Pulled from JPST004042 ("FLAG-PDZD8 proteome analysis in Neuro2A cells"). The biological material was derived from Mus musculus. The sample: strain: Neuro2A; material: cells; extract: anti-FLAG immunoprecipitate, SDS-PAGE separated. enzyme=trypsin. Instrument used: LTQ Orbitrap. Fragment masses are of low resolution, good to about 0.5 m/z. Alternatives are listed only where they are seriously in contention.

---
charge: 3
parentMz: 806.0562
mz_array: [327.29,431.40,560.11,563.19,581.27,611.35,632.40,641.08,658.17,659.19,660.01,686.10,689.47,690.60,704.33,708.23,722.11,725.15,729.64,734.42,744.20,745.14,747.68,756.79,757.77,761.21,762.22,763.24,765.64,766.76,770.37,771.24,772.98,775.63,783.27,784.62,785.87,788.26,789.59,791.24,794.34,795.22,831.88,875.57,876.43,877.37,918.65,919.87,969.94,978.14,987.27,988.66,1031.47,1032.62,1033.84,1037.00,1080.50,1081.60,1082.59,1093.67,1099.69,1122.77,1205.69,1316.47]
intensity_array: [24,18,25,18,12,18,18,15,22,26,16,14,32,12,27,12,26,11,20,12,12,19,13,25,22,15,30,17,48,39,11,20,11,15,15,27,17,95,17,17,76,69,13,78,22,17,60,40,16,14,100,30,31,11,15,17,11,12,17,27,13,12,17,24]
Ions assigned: 987.27 is y_16++ | 875.57 is y_6 | 918.65 is y_15++ | 689.47 is y_5 | 1031.47 is y_8 | 1093.67 is y_18++ | 722.11 is b_13++ | 560.11 is y_4 or y_9++ | 876.43 is y_6 isotope | 771.24 is b_14++ | 729.64 is y_18+++ | 563.19 is b_5-H2O | 431.40 is y_3 | 1205.69 is y_10 | 1037.00 is y_17++ | 831.88 is y_14++ | 690.60 is y_5 isotope | 581.27 is b_5 | 1032.62 is y_8 isotope | 1080.50 is b_9-H2O
Call: ETNVHC[+71.0371]TLELSSGVWEEKQR
ID confidence: 85%
Modifications: propionamide on C6
Calculated mass: 2415.1489 Da
Share of listed intensity explained: 36%
Protein's organism: Mus musculus